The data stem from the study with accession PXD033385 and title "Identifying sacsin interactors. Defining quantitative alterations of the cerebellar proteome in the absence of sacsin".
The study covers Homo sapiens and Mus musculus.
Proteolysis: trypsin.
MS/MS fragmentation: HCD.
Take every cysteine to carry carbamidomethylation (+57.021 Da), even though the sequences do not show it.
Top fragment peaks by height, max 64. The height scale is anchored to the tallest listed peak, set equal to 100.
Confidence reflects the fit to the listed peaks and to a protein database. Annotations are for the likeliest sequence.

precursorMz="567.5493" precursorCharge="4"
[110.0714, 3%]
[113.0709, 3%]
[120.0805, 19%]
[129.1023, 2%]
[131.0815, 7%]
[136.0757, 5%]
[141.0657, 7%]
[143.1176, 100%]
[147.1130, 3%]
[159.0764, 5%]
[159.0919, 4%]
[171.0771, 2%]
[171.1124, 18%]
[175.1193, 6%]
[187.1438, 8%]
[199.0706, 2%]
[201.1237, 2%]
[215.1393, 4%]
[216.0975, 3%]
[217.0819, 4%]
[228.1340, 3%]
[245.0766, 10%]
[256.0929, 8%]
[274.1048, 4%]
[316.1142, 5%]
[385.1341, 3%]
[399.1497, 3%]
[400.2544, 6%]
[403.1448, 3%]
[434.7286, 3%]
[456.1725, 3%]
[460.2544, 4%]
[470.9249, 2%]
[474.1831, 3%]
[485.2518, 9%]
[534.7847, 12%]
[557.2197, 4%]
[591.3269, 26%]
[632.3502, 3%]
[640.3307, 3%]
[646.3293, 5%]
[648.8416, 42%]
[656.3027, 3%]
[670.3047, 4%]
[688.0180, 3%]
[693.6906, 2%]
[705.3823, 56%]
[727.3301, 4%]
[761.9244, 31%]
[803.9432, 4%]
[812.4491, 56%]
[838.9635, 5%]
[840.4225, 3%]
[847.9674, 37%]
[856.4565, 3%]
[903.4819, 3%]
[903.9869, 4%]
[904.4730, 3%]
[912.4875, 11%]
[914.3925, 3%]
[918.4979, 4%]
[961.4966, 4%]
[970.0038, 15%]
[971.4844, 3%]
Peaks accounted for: 175.12 y1, 434.73 y7^2, 485.25 y8^2, 534.78 y9^2, 591.33 y10^2, 648.84 y11^2, 705.38 y12^2, 761.92 y13^2, 812.45 y14^2, 847.97 y15^2, 912.49 y16^2, 970.00 y17^2, 171.11 b2, 228.13 b3, 640.33 y11-NH3^2, 803.94 y14-NH3^2, 838.96 y15-H2O^2, 903.48 y16-H2O^2, 961.50 y17-NH3^2, 727.33 b8-H2O, 143.12 a2, 131.08 int. GT-CO, 141.07 int. GT-H2O, 159.08 int. GT, 187.14 int. TI-CO, 199.07 int. TD-H2O, 201.12 int. VT, 215.14 int. TI, 217.08 int. TD, 245.08 int. DE, 256.09 int. GTD-H2O, 274.10 int. GTD, 316.11 int. DEA, 403.14 int. GTDE, 110.07 immonium H, 903.99 y16-H2O^2 M+1
Candidate peptides:
  GIGTDEATIIDIVTHRSNAQR, 0.99
Modifications: none
Chemical formula: C94H159N31O34
Calculated monoisotopic mass: 2266.1666 Da
Error: +0.7 ppm
Share of listed intensity explained: 83%
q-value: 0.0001